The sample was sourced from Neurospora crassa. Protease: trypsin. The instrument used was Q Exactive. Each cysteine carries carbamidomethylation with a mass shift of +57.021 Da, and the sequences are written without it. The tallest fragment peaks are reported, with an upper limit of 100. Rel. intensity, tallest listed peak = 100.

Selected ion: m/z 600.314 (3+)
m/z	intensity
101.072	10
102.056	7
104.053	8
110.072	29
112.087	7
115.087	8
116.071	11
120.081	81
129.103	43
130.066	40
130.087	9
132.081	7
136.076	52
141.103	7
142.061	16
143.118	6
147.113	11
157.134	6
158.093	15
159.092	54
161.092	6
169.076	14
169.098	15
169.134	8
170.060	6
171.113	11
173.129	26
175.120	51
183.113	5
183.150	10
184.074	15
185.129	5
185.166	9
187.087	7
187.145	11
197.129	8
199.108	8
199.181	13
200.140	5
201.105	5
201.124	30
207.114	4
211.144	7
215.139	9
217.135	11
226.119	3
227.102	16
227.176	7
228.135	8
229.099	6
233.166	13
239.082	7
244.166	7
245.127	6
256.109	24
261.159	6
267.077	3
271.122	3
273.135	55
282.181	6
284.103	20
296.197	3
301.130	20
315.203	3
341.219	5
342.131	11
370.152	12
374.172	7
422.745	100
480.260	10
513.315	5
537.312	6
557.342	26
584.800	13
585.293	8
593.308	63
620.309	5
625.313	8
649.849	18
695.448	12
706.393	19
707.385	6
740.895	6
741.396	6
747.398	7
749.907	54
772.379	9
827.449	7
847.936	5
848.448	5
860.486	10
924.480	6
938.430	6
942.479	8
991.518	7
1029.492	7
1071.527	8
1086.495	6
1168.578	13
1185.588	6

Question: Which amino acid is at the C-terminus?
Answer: The residue is arginine (R).

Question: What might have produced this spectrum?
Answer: NWSLLPEDMRPVVSR
ID confidence: 99%
Not ruled out: nothing close

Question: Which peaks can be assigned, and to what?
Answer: imm E 102.056, imm M 104.053, imm R-NH3 112.087, y1-NH3 158.093, imm W 159.092, int PV-CO 169.134, int SL-CO 173.129, y1 175.120, int SL-H2O 183.113, int LP-CO 183.150, int PV 197.129, int PE-CO 199.108, int LL-CO 199.181, int SL 201.124, int LP 211.144, int PE 227.102, int LL 227.176, y2-NH3 245.127, a2 273.135, b2-NH3 284.103, int PVV 296.197, b2 301.130, int PED 342.131, b3-H2O 370.152, y7^2+ 422.745, y8^2+ 480.260, y5 557.342, y10-NH3^2+ 584.800, y10^2+ 593.308, y11^2+ 649.849, y12^2+ 706.393, y13-H2O^2+ 740.895, y13-NH3^2+ 741.396, y13^2+ 749.907, b8-NH3 938.430, y8-NH3 942.479, y9-NH3 1071.527, b9 1086.495, y10-NH3 1168.578

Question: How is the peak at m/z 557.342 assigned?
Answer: The peak at m/z 557.342 is y5: the last 5 residues (PVVSR), charge 1+.

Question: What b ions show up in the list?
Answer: b2 and b9.

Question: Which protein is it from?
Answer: Nuclear import and export protein Msn5 (NCU02387, Q7S4P7), residues 821 to 835.

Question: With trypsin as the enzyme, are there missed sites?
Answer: No, none.